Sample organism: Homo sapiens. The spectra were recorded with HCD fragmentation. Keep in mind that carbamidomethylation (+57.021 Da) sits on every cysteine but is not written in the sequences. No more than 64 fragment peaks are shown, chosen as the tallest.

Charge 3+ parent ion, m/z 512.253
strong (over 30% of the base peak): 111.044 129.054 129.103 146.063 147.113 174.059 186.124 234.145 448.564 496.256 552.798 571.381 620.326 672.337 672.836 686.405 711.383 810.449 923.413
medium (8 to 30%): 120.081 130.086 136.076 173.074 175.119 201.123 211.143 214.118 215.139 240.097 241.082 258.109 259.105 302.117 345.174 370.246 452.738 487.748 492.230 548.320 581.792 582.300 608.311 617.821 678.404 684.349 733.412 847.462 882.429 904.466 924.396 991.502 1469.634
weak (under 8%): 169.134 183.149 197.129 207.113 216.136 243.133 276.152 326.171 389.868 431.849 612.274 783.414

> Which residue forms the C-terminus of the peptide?
K = lysine.

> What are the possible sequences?
[Acetyl]-MQELSGNIKEESK
Assignment confidence: 0.99

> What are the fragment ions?
129.103 is y1-H2O+, 130.086 is y1-NH3+, 146.063 is a1+, 147.113 is y1+, 174.059 is b1+, 201.123 is internal LS, 215.139 is internal EL-CO, 216.136 is y2-H2O+, 234.145 is y2+, 240.097 is internal QE-H2O, 243.133 is internal EL, 258.109 is internal QE, 259.105 is internal SGN, 302.117 is b2+, 345.174 is y3-H2O+, 452.738 is y8++, 487.748 is y9-NH3++, 492.230 is y4+, 496.256 is y9++, 552.798 is y10++, 608.311 is y11-H2O++, 620.326 is y5+, 672.337 is y12-H2O++, 672.836 is y12-NH3++, 733.412 is y6+, 904.466 is y8+, 991.502 is y9+

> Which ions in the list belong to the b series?
b1 and b2.

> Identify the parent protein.
Coiled-coil domain-containing protein 102B (CCDC102B, Q68D86), residues 324 to 336.

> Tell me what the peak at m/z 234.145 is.
At m/z 234.145: y2+, corresponding to the last 2 residues (SK), charge 1+.